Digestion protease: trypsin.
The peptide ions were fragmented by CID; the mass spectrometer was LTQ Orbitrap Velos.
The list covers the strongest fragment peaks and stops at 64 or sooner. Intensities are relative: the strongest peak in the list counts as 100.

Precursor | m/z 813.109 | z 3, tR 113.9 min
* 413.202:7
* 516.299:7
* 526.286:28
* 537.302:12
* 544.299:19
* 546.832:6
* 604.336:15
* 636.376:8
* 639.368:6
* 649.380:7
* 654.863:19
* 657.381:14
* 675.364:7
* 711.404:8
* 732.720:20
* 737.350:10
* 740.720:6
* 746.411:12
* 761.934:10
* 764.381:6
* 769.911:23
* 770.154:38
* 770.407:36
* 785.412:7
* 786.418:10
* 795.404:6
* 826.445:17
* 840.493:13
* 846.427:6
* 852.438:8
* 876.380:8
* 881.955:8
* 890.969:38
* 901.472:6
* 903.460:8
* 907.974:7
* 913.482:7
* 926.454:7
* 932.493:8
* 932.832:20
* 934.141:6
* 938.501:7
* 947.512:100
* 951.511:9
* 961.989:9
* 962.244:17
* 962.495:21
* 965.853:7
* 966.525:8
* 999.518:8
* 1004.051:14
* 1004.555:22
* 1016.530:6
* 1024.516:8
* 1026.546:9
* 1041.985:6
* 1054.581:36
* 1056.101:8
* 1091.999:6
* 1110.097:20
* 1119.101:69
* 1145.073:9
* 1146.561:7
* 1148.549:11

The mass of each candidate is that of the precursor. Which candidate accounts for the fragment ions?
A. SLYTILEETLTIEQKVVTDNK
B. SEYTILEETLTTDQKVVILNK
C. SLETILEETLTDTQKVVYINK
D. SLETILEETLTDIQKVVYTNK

Which one? C, SLETILEETLTDTQKVVYINK. Count the b and y ions that match: 2 for A, 1 for B, 18 for C and 15 for D.

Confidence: very high
Peaks accounted for: 413.202: b4-H2O | 516.299: a5 | 526.286: b5-H2O | 537.302: y4 | 544.299: b5 | 546.832: y9^2+ | 604.336: y10^2+ | 636.376: y5 | 639.368: b6-H2O | 654.863: y11^2+ | 657.381: b6 | 711.404: y12^2+ | 761.934: y13^2+ | 786.418: b7 | 826.445: y14^2+ | 881.955: y15-H2O^2+ | 890.969: y15^2+ | 901.472: b16^2+ | 938.501: y16-H2O^2+ | 947.512: y16^2+ | 1004.051: y17^2+ | 1004.555: y17^2+ isotope | 1016.530: b9 | 1054.581: y18^2+ | 1110.097: y19-H2O^2+ | 1119.101: y19^2+